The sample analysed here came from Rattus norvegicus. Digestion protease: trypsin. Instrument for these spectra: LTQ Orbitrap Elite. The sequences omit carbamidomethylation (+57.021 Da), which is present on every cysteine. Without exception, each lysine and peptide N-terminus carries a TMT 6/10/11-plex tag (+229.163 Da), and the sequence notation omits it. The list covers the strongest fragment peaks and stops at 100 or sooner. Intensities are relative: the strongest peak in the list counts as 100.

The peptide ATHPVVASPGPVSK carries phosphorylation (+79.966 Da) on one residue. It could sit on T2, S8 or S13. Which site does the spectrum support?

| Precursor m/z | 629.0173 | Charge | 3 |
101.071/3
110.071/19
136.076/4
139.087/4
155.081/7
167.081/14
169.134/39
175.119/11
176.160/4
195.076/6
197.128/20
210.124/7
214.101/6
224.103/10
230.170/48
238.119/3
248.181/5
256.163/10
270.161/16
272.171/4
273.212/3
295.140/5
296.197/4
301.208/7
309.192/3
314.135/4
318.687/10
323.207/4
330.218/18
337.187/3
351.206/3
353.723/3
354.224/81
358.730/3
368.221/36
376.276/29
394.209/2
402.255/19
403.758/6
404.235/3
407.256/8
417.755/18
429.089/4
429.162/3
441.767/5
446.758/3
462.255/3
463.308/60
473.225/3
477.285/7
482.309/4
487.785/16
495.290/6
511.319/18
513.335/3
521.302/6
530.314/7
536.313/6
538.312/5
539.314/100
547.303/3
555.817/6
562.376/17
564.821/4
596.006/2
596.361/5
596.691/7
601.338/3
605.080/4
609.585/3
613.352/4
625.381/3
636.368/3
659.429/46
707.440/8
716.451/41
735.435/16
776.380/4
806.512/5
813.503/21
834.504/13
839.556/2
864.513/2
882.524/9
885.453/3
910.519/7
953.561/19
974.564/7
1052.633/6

S8 accounts for y2 at 463.308, y4 at 659.429 and y5 at 716.451, which S13 cannot do. S8 accounts for b5++ at 368.221, b2 at 402.255 and b3 at 539.314, which T2 cannot do. Position of the modification: S8. Written out: ATHPVVAS[Phospho]PGPVSK.

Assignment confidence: 99%
Peak identities:
- 376.276: y1
- 463.308: y2
- 562.376: y3
- 659.429: y4
- 330.218: y4++
- 716.451: y5
- 358.730: y5++
- 813.503: y6
- 407.256: y6++
- 301.208: b1
- 402.255: b2
- 539.314: b3
- 270.161: b3++
- 636.368: b4
- 318.687: b4++
- 735.435: b5
- 368.221: b5++
- 834.504: b6
- 417.755: b6++
- 882.524: y7-H3PO4
- 441.767: y7-H3PO4++
- 953.561: y8-H3PO4
- 477.285: y8-H3PO4++
- 1052.633: y9-H3PO4
- 521.302: b3-H2O
- 974.564: b8-H3PO4
- 487.785: b8-H3PO4++
- 536.313: b9-H3PO4++
- 564.821: b10-H3PO4++
- 613.352: b11-H3PO4++
- 273.212: a1
- 511.319: a3
- 707.440: a5
- 806.512: a6
- 596.361: parent-H3PO4+++
- 155.081: PG internal
- 169.134: PV-CO internal
- 197.128: PV internal
- 296.197: PVV internal
- 110.071: immonium H
- 230.170: intact tag
- 596.691: parent-H3PO4+++ 13C